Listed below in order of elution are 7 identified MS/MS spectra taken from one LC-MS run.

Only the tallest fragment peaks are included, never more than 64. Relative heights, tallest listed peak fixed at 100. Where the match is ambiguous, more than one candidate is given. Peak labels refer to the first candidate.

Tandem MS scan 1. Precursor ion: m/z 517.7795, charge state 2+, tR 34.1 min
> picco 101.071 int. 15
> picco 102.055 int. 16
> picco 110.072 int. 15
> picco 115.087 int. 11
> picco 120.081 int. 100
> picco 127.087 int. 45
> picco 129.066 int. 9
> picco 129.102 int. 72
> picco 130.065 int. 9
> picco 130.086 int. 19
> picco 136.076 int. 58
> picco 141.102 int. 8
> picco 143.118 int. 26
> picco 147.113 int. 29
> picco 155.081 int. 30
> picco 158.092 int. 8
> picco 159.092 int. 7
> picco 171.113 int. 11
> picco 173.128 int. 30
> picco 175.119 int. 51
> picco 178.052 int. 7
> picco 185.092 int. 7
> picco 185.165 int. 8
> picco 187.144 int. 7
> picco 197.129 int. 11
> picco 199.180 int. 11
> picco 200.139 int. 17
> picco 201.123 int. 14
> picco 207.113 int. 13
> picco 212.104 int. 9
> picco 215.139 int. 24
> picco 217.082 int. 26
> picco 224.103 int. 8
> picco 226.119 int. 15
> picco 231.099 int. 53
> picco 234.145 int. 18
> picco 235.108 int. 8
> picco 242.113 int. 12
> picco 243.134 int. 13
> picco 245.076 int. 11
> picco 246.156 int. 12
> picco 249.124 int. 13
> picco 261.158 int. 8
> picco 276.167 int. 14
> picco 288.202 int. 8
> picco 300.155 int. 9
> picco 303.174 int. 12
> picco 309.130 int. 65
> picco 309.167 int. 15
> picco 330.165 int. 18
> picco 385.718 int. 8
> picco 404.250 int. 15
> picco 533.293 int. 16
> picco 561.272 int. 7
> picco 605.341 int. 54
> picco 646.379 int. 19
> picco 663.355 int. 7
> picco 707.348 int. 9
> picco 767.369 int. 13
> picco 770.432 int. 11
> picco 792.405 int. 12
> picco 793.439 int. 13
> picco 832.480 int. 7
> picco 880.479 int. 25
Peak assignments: 102.055 E immonium; 120.081 F immonium; 127.087 a2; 129.102 y1-H2O; 130.086 y1-NH3; 147.113 y1; 155.081 b2; 224.103 b3-H2O; 234.145 y2; 242.113 b3; 300.155 int(IEG); 404.250 y4; 533.293 y5; 646.379 y6; 793.439 y7; 880.479 y8
Match: GPSFIEGISK
Estimated confidence: 0.99

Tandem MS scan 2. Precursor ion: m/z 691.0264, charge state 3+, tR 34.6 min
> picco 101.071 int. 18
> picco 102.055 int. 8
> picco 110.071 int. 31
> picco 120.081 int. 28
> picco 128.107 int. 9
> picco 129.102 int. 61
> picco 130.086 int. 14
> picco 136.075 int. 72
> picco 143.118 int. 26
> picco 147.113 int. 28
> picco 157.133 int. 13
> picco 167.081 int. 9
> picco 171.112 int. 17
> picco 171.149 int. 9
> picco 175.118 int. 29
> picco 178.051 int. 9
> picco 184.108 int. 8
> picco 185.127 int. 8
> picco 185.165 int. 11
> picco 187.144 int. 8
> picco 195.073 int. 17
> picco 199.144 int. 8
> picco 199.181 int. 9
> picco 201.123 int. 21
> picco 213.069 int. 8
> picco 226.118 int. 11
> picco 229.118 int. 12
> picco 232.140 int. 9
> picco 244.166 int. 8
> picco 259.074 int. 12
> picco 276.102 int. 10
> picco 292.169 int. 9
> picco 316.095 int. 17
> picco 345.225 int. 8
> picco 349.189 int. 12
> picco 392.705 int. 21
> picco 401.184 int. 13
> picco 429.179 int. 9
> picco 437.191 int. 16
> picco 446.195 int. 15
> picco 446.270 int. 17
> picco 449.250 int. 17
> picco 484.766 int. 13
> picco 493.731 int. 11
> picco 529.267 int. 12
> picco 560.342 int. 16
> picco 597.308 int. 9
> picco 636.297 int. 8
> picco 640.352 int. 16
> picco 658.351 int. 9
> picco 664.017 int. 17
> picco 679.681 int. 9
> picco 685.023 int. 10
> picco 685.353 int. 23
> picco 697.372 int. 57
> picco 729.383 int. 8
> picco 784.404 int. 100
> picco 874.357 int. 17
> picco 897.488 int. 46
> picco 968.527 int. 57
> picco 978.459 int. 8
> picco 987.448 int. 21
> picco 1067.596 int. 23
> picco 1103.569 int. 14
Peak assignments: 101.071 a1; 110.071 H immonium; 143.118 int(GL-CO); 157.133 int(AL-CO); 171.112 int(GL); 175.118 y1; 185.127 int(AL); 201.123 int(LS); 229.118 int(DI); 232.140 y2; 259.074 b2-NH3; 276.102 b2; 292.169 y5 2+; 316.095 b3-NH3; 345.225 y3; 349.189 y7 2+; 392.705 y8 2+; 429.179 b4-NH3; 437.191 b8-H2O 2+; 446.195 b8 2+; 446.270 y4; 449.250 y9 2+; 484.766 y10 2+; 493.731 b9-H2O 2+; 640.352 y6; 685.023 p-H2O 3+; 685.353 p-NH3 3+; 697.372 y7; 784.404 y8; 874.357 b8-NH3; 897.488 y9; 968.527 y10; 987.448 b9-NH3; 1067.596 y11
Match: QM[Oxidation]GLSDKDIVALSGGHTLGR
Estimated confidence: 0.99

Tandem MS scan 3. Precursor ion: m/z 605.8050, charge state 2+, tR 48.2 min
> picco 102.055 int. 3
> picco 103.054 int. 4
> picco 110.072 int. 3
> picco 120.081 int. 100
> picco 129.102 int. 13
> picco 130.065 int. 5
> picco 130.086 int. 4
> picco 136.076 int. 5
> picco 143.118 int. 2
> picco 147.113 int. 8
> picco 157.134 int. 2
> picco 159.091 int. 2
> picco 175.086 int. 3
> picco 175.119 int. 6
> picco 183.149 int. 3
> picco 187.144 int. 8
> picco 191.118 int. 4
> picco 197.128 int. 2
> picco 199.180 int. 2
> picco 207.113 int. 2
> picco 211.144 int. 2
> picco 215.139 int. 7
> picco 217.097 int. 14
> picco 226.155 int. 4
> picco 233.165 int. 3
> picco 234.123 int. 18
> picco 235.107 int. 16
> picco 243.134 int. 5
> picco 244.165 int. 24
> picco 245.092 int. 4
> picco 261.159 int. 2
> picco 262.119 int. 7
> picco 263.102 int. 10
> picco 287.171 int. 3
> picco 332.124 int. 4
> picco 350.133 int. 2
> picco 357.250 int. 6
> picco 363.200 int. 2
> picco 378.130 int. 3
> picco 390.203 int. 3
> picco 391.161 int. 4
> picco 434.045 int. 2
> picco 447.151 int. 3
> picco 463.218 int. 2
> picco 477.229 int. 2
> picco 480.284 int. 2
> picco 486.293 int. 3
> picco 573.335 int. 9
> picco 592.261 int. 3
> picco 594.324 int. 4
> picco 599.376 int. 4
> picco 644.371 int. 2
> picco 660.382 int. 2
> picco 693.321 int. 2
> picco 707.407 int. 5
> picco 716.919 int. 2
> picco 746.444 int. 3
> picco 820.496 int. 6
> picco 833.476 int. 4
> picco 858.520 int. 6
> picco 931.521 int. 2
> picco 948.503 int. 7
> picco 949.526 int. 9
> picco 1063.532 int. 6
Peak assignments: 102.055 E immonium; 120.081 F immonium; 129.102 y1-H2O; 130.086 y1-NH3; 147.113 y1; 183.149 int(LP-CO); 211.144 int(LP); 215.139 int(LE-CO); 226.155 y2-H2O; 233.165 int(FL-CO); 235.107 a2; 243.134 int(LE); 244.165 y2; 245.092 b2-H2O; 261.159 int(FL); 263.102 b2; 350.133 a3; 357.250 y3; 378.130 b3; 390.203 int(FLE); 447.151 b4-H2O; 463.218 int(DSFL); 486.293 y4; 599.376 y5; 746.444 y6; 833.476 y7; 948.503 y8; 1063.532 y9
Match: FDDSFLELPK
Estimated confidence: 0.99

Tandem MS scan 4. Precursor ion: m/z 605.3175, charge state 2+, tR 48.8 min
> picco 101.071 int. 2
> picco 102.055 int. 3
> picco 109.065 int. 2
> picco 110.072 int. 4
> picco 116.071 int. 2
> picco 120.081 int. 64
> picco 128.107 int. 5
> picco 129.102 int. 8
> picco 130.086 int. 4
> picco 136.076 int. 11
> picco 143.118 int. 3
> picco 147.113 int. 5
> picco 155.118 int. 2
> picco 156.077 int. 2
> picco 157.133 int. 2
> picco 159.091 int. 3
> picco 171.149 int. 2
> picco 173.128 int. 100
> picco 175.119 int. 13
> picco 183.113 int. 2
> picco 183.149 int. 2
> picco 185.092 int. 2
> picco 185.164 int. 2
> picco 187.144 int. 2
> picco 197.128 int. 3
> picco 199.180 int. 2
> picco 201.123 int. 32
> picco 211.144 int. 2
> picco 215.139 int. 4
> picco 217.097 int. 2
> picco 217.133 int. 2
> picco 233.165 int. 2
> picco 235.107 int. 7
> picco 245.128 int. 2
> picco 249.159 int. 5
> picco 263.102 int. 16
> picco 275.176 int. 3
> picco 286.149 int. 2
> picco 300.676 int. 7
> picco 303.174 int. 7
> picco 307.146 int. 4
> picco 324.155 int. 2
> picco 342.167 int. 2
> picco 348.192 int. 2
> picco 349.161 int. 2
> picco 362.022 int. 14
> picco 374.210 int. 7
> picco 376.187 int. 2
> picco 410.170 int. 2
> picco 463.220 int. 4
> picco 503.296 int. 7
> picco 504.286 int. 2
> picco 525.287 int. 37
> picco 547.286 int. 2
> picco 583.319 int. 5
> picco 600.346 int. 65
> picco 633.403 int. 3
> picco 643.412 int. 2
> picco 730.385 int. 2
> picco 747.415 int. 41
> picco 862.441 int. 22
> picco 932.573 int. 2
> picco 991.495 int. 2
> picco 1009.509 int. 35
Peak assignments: 120.081 F immonium; 173.128 a2; 175.119 y1; 183.113 b2-H2O; 201.123 b2; 235.107 int(FD-CO); 263.102 int(FD); 348.192 b3; 374.210 y6 2+; 463.220 b4; 730.385 y6-NH3; 747.415 y6; 862.441 y7; 991.495 y8-H2O; 1009.509 y8
Match: VTFDDKMVVR
Estimated confidence: 0.90

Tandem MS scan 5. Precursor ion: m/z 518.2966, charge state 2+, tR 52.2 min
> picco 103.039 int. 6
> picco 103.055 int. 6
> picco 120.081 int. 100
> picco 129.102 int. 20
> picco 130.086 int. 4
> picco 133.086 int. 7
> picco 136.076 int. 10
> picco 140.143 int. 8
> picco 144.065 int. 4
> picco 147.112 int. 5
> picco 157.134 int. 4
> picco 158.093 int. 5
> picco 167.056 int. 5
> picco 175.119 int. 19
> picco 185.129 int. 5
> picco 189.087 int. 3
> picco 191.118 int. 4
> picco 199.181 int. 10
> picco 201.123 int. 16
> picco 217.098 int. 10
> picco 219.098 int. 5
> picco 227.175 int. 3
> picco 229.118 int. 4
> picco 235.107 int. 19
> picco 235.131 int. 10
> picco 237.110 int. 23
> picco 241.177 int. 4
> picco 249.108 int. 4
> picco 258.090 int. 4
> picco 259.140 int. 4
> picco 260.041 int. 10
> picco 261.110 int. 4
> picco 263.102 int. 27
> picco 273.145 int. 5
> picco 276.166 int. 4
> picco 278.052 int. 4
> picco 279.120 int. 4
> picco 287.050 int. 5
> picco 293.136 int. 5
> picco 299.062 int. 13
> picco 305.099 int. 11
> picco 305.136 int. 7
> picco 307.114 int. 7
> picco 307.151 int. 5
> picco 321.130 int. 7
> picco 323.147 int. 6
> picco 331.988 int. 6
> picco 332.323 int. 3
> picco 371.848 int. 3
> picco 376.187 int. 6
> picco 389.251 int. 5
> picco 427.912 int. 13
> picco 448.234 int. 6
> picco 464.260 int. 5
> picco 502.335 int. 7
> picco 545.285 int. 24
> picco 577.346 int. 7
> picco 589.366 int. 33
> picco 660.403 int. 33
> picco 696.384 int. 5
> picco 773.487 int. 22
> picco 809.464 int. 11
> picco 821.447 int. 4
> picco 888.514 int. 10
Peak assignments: 120.081 F immonium; 157.134 int(LA-CO); 158.093 y1-NH3; 175.119 y1; 185.129 int(LA); 199.181 int(IL-CO); 201.123 int(SI); 227.175 int(IL); 229.118 int(DL); 235.107 a2; 259.140 y2-NH3; 263.102 b2; 276.166 y2; 376.187 b3; 389.251 y3; 502.335 y4; 589.366 y5; 660.403 y6; 773.487 y7; 888.514 y8
Match: FDLASILTR
Estimated confidence: 0.99

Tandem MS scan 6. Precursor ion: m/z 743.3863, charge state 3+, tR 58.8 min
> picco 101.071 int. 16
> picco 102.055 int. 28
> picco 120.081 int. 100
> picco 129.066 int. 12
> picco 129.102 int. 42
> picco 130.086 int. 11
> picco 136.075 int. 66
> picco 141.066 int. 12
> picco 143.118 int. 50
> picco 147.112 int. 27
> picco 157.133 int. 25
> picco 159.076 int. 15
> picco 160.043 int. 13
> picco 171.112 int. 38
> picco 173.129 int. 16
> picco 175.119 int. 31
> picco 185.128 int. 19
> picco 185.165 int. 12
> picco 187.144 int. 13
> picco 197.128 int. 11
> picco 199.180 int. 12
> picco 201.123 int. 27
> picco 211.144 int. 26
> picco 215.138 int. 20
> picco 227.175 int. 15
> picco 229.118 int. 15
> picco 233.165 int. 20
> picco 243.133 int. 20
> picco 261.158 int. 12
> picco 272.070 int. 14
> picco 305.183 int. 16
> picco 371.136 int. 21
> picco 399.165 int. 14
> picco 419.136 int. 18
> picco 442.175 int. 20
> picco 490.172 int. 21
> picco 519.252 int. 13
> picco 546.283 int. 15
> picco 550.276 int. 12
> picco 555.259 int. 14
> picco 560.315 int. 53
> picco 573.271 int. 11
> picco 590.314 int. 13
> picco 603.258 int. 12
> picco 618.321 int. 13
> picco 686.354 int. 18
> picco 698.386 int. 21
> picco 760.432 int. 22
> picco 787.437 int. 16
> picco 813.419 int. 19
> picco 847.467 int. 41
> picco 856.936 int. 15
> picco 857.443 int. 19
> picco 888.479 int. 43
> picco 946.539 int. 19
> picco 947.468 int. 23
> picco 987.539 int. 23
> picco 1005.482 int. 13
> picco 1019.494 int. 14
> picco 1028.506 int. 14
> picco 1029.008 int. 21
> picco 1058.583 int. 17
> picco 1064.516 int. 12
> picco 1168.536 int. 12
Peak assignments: 101.071 Q immonium; 102.055 a1; 129.102 y1-H2O; 130.086 y1-NH3; 147.112 y1; 272.070 b2-H2O; 371.136 b3-H2O; 442.175 b4-H2O; 546.283 y5; 555.259 b5-H2O; 573.271 b5; 686.354 b6; 787.437 y7; 888.479 y8; 987.539 y9; 1058.583 y10
Match: EC[Carbamidomethyl]VALLLENGAAVTLQNLDGK
Estimated confidence: 0.90

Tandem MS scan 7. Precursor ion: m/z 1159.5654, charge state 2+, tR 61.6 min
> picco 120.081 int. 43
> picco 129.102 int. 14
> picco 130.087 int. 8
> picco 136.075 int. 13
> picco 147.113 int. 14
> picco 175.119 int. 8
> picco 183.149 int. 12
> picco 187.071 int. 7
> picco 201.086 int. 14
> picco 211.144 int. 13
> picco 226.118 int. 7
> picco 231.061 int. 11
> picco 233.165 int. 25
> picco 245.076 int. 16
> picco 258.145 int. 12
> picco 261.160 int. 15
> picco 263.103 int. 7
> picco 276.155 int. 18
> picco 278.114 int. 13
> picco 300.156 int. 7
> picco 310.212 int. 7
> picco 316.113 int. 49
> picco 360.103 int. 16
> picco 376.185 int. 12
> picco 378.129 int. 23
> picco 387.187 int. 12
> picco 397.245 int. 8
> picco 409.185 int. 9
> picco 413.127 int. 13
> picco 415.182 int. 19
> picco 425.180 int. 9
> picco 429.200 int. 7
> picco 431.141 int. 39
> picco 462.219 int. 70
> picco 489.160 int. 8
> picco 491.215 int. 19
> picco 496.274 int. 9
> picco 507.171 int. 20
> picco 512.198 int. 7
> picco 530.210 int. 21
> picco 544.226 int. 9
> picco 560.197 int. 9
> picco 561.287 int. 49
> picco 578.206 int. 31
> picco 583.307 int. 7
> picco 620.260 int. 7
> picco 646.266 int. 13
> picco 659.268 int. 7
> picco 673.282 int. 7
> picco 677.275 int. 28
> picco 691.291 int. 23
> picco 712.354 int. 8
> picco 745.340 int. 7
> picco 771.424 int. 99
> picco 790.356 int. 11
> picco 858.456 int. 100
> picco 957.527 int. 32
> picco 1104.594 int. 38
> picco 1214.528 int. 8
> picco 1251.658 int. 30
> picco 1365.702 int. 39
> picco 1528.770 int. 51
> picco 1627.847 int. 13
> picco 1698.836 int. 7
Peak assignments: 120.081 F immonium; 129.102 y1-H2O; 130.087 y1-NH3; 136.075 Y immonium; 147.113 y1; 183.149 int(PI-CO); 187.071 int(GE); 201.086 int(EA); 211.144 int(PI); 231.061 int(DD); 233.165 a2; 245.076 int(DE); 258.145 y2-H2O; 261.160 b2; 263.103 int(FD); 276.155 y2; 278.114 int(YN); 300.156 int(EAV); 310.212 int(PIV); 316.113 int(DEA); 360.103 int(DDE); 376.185 b3; 378.129 int(FDD); 387.187 y3-H2O; 397.245 int(VSPI); 409.185 int(NFF); 415.182 int(DEAV); 425.180 int(YNF); 431.141 int(DDEA); 462.219 y4; 491.215 b4; 496.274 int(PIVGE); 507.171 int(FDDE); 561.287 y5; 620.260 b5; 673.282 b6-H2O; 691.291 b6; 771.424 y7; 790.356 b7; 858.456 y8; 957.527 y9; 1104.594 y10; 1214.528 b10; 1251.658 y11; 1365.702 y12; 1528.770 y13; 1627.847 y14
Match: IFDDEAVYNFFVSPIVGEEK
Estimated confidence: 0.99

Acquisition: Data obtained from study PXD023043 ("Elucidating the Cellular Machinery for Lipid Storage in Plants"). Sample species: Nicotiana benthamiana. Leaf lysate GFP-Trap affinity capture, SDS elution, stacking-gel concentration, reduction/alkylation, in-gel trypsin digestion; nanoLC (EASY-nLC 1000, PepMap C18) MS/MS on Q Exactive. Experimental condition: material: leaf GFP affinity capture eluate; extract: GFP-Trap pull-down, in-gel trypsin digest. Proteolysis was carried out with trypsin. Instrument of acquisition: Q Exactive.